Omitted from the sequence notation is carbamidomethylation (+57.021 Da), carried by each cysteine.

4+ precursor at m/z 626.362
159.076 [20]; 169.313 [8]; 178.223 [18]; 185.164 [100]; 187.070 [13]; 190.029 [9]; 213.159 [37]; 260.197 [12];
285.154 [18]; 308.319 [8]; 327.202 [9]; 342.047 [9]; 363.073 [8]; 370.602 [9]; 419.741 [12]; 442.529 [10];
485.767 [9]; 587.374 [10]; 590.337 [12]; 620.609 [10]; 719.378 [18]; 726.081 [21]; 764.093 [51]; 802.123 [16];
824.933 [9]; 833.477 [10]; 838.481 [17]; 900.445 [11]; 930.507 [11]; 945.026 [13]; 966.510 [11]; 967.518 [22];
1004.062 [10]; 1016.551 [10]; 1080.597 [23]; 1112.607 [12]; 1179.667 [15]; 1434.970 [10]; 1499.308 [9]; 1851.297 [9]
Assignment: VINGLVDKGNTVIVIEHNLDVIK (highly likely)
Mods: none | Chemical formula: C112H192N30O34 | Calculated mass: 2501.4217 Da | Bonds covered: 8 of 22 | Protein match: UvrABC system protein A (uvrA, A0QYW4) | Species: Mycolicibacterium smegmatis | Neutral mass: 2501.419 Da
Matched peaks: 185.164 a2, 764.093 y21^3, 213.159 b2, 1080.597 y9, 967.518 y8, 726.081 y20^3, 285.154 ING internal, 838.481 y7, 1179.667 y10, 945.026 y17-H2O^2, 419.741 y7^2, 260.197 y2, 590.337 y10^2, 587.374 y5, 327.202 b3

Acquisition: Biological source: Mycolicibacterium smegmatis. FLAG pull-downs were used to find interaction partners of the essential transcription factor CarD and of ApeB in Mycobacterium smegmatis. Eluates from CarD-FLAG, ApeB-FLAG and untagged wild-type strains were analysed at exponential and stationary growth phase, one run each. Sample conditions: material: cells; genotype: CarD-FLAG; treatment: anhydrotetracycline induction; dose: 1 ng/mL anhydrotetracycline; time: exponential phase (6 h); medium: Middlebrook 7H9 with 0.2% glycerol and 0.05% Tween 80; extract: anti-FLAG immunoprecipitation eluate. Proteolysis: trypsin. How were the spectra acquired? On Orbitrap Fusion Lumos, using HCD.